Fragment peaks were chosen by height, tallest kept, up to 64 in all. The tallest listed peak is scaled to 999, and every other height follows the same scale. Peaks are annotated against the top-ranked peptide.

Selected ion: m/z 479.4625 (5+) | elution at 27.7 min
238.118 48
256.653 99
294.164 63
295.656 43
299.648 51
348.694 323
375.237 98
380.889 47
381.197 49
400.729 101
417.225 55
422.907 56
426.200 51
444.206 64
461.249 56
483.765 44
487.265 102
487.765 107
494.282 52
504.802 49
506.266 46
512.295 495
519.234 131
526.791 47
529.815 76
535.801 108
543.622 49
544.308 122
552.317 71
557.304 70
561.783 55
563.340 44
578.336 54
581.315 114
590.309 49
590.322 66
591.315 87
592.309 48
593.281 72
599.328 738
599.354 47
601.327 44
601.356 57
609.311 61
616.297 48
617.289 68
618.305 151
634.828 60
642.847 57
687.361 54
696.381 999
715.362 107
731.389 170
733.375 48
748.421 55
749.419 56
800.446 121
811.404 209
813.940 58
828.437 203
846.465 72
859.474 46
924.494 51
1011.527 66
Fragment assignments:
  375.237 y3
  512.295 y4
  256.653 y4²⁺
  599.328 y5
  696.381 y6
  348.694 y6²⁺
  811.404 y7
  924.494 y8
  1011.527 y9
  506.266 y9²⁺
  494.282 y4-H2O
  581.315 y5-H2O
  561.783 y10-NH3²⁺
  238.118 b3-H2O
Call: APSGRMSVLKNLQSLDPSHRIS
Confidence: 0.90
PTMs: none
Mass error: +4.8 ppm
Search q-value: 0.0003
Source protein: Cholecystokinin (Cck, P09240)
Residues: 72-93
Taxon: Mus musculus

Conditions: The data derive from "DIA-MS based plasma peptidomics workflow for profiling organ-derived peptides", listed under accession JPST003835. Sample from Mus musculus. The sample: material: hippocampus; extract: endogenous peptide extract. Peptides analyzed as is, no protease digest. Acquired on timsTOF HT.